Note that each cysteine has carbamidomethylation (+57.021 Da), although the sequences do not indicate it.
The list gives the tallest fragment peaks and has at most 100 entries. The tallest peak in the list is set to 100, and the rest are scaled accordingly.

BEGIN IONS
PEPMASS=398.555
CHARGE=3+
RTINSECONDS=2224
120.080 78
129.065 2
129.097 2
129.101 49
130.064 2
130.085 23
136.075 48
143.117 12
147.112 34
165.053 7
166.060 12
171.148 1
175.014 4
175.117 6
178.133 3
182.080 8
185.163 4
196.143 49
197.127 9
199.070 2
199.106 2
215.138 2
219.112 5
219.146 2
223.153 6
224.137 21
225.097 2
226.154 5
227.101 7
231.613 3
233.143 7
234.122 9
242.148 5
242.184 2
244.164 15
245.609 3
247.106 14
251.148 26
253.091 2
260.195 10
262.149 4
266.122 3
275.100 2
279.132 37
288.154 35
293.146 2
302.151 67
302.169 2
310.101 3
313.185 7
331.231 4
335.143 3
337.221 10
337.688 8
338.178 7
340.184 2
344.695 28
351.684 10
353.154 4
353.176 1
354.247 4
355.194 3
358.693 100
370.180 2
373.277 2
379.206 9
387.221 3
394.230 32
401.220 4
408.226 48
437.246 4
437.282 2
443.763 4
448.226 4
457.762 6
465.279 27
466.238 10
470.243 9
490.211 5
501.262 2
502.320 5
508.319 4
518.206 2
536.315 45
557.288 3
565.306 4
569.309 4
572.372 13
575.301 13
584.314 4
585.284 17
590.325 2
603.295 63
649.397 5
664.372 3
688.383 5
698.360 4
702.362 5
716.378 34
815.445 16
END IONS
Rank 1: HLQVNNNNLK [0.30]; alternatively anything else [0.70]
Neutral mass: 1192.643 Da
Explained peaks: 129.101 y1-18, 130.085 y1-17, 147.112 y1, 223.153 a2, 233.143 b2-18, 251.148 b2, 260.195 y2, 288.154 b5-17(2+), 358.693 y6(2+), 379.206 b3, 408.226 y7(2+), 575.301 b5-17, 716.378 y6, 815.445 y7

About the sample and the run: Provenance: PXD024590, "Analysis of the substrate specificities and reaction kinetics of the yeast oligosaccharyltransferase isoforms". Sample origin: Saccharomyces cerevisiae. The sample: strain: BY4742 derivative; material: purified oligosaccharyltransferase complex; genotype: OST3 complex only (ost6 deletion, OST3 overexpression, OST4-1D4 tag); extract: tryptic peptides, EndoH deglycosylated. The protease used was trypsin. Note that the data were acquired on Q Exactive with HCD fragmentation.